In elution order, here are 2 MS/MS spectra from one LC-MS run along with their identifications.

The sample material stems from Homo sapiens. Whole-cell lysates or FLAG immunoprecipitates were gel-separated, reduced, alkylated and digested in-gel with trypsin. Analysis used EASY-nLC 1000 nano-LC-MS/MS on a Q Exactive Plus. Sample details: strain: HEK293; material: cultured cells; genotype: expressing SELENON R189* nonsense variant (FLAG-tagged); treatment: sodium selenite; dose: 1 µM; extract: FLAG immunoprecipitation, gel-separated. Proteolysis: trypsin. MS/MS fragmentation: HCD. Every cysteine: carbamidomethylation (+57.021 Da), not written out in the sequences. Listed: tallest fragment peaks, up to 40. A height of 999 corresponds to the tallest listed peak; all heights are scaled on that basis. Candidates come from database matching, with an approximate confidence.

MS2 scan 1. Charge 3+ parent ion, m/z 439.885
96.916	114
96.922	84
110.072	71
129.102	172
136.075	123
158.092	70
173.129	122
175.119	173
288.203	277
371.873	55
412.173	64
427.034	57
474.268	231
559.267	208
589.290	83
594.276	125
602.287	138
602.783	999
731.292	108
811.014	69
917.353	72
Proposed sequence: ISQRDEN(deam)GELR [secure]
Formula: C52H88N18O22 | Bond coverage: 6 of 10 | Neutral mass: 1316.633 Da | Residues the ladder does not order: Q3-E6, G8-E9
Peak annotations: 175.12 = y1, 288.20 = y2, 474.27 = y4, 589.29 = y5, 559.27 = y9++, 602.78 = y10++, 158.09 = y1-NH3, 173.13 = a2

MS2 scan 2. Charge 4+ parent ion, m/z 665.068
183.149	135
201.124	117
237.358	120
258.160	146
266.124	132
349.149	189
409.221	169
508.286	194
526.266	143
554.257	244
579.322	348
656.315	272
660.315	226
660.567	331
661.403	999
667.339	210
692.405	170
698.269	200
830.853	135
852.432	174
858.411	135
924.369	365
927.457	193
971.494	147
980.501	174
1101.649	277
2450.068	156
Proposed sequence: QGEERDPEVELEHQQCLAVFSR with an M+1 precursor [probable]
Formula: C111H174N34O40S | Bond coverage: 7 of 21 | Neutral mass: 2656.243 Da (M+1 peak) | Residues the ladder does not order: Q1-D6, P7-Q14, F20-R22
Peak annotations: 409.22 = y3, 508.29 = y4, 579.32 = y5, 692.41 = y6, 852.43 = y7, 980.50 = y8, 971.49 = y16++, 698.27 = b6-NH3, 349.15 = b6-H2O++, 924.37 = b8-NH3, 660.32 = precursor-H2O++++, 660.57 = precursor-NH3++++, 266.12 = HQ internal